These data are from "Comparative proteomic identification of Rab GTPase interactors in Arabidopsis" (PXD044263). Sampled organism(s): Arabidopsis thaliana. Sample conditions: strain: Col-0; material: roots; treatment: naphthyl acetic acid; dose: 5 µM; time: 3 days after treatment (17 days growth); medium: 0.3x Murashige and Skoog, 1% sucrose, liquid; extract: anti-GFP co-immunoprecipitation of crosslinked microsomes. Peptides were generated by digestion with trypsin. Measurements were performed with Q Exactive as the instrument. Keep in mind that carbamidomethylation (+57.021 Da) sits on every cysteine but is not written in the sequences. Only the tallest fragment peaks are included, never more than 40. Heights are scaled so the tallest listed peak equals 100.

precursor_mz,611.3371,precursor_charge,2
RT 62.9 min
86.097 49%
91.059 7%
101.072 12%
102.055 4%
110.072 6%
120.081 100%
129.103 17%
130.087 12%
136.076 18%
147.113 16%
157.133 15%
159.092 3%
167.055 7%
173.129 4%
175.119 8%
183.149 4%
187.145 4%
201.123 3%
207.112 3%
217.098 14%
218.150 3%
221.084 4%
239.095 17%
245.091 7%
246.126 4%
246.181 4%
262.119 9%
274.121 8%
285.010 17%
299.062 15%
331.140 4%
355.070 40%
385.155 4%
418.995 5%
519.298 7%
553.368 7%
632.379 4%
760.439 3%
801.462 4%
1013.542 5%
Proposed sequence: FNSLQICLVK
Conf.: firm, 99%
PTMs: only the fixed ones
Precursor error: +0.8 ppm
Matched intensity: 55%
Bonds covered: 6 of 9
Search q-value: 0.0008
Precursor neutral mass: 1220.660 Da
Peak annotations:
immonium F 120.081
immonium L/I 86.097
y1-H2O 129.103
y1 147.113
immonium Q 101.072
y1-NH3 130.087
b2 262.119
internal IC 274.121
y4 519.298
b2-NH3 245.091
b3-H2O 331.140
internal IC-CO 246.126
internal SL-CO 173.129
y5 632.379
y2 246.181
y6 760.439
internal SL 201.123